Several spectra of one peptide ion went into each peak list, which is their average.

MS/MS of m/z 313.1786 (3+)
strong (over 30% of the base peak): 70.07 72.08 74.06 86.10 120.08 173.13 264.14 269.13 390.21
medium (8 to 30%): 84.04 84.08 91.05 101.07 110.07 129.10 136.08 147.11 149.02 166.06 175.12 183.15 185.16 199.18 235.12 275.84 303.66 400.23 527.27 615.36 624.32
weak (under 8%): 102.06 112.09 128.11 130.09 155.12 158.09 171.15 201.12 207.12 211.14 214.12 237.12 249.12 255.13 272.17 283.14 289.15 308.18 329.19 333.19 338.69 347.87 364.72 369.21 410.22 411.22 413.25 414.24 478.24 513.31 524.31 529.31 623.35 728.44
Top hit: TVLPHGTGR, high
PTMs: none
Molecular formula: C40H68N14O12
Theoretical neutral mass: 936.5141 Da
Bond coverage: 6 of 8
Source protein: Large ribosomal subunit protein uL1 (rplA, P0A7L0)
Protein's organism: Escherichia coli
Residues the ladder does not order: T1-V2, T7-G8
Assigned peaks: Imm-P = 70.07; Imm-V = 72.08; a1 = 74.06; Imm-L/I = 86.10; Imm-H = 110.07; Imm-R-NH3 = 112.09; y1-NH3 = 158.09; a2 = 173.13; y1 = 175.12; internal LP-CO = 183.15; b2 = 201.12; internal PH-CO = 207.12; internal LP = 211.14; internal PH = 235.12; y5-H2O^2 = 255.13; y5^2 = 264.14; y6-H2O^2 = 303.66; y3 = 333.19; y7^2 = 369.21; y4 = 390.21; y5 = 527.27; y6 = 624.32

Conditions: Taxon: Escherichia coli. Precursor fragmentation: HCD.